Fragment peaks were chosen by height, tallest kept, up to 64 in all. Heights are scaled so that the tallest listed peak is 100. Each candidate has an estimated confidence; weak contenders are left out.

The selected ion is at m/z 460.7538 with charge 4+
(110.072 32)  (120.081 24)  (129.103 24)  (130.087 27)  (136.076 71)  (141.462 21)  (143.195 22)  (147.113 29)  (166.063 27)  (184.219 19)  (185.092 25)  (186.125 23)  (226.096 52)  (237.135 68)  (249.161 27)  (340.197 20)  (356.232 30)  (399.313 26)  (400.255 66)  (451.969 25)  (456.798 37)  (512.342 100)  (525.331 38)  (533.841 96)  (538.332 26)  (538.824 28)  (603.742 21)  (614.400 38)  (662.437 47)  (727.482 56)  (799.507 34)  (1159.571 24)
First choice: VHVGNEEYLHLRVFK
How sure: probable
PTMs: none
Calculated mass: 1838.9792 Da
Bond coverage: 6 of 14
Source protein: Cystatin-B-like (LOC110076959, A0A6J0T9J9)
Species: Pogona vitticeps
Order not shown by the fragments: V1-H2, V3-E7, L11-F14
Matched peaks: {"147.113": "y1+ +K", "662.437": "y5+", "799.507": "y6+ +H", "400.255": "y6++", "456.798": "y7++ +L", "538.332": "y8++ +Y", "237.135": "b2+ +VH", "129.103": "y1-H2O+", "130.087": "y1-NH3+", "110.072": "H immonium", "120.081": "F immonium", "136.076": "Y immonium"}

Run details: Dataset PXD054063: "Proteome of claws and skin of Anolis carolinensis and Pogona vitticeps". Organisms in this study: Anolis carolinensis and Pogona vitticeps. The study tests whether genes linked to claws (hair keratin homologs and epidermal differentiation complex genes EDYM1 and EDCCs) are expressed as proteins in lizard claws. Claws or claw-bearing toes and skin of the green anole and bearded dragon were compared by shotgun proteomics. Conditions of this sample: material: back skin. The protease here was trypsin. Setup: Orbitrap Exploris 480, HCD.